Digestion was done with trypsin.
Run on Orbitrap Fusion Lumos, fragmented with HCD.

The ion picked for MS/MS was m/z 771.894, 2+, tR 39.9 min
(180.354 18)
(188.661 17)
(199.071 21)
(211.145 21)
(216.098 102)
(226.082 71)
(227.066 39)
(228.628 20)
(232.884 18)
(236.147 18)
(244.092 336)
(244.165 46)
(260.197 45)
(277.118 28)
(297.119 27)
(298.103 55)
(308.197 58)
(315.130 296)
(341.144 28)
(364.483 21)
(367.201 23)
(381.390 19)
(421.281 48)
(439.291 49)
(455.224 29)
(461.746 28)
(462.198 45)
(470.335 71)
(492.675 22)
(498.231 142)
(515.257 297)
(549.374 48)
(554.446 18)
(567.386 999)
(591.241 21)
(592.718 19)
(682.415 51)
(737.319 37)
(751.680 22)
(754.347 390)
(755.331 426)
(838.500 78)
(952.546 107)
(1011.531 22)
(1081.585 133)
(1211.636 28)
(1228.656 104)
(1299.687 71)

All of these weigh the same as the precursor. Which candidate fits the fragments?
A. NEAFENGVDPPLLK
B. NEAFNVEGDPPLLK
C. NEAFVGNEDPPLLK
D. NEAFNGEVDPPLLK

A fits best.

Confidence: 99%
Peak assignments: y5 at 567.386 | b2 at 244.092 | b3 at 315.130 | y10 at 1081.585 | y9 at 952.546 | y11 at 1228.656 | a2 at 216.098 | y8 at 838.500 | y12 at 1299.687 | b2-H2O at 226.082 | y4 at 470.335 | int. PPL at 308.197 | b3-NH3 at 298.103 | y6 at 682.415 | int. PPLL at 421.281 | y2 at 260.197 | b4 at 462.198 | b2-NH3 at 227.066 | int. FE at 277.118 | y11-NH3 at 1211.636 | b3-H2O at 297.119 | int. PL at 211.145 | b5 at 591.241